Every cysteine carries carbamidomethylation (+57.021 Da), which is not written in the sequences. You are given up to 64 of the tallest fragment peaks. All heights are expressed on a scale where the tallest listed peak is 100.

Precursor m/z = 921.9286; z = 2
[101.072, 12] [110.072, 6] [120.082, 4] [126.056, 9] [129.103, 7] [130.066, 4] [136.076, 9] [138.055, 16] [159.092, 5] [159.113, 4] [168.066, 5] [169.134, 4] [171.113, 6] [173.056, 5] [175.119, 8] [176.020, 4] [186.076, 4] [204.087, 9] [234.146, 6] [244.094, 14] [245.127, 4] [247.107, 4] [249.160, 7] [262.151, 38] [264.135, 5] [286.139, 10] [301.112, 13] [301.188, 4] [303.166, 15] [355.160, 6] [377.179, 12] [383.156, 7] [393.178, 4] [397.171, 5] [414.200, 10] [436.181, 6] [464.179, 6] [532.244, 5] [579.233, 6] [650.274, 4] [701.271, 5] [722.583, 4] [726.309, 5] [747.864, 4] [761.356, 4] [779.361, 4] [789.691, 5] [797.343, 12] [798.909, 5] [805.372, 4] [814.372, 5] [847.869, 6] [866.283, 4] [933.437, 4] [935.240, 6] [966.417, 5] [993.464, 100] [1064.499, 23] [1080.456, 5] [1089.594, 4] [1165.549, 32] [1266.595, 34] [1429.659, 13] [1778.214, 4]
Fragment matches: none
Top candidate: no confident match
Precursor neutral mass: 1841.843 Da

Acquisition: Digestion enzyme: trypsin. Acquired on Q Exactive HF with HCD.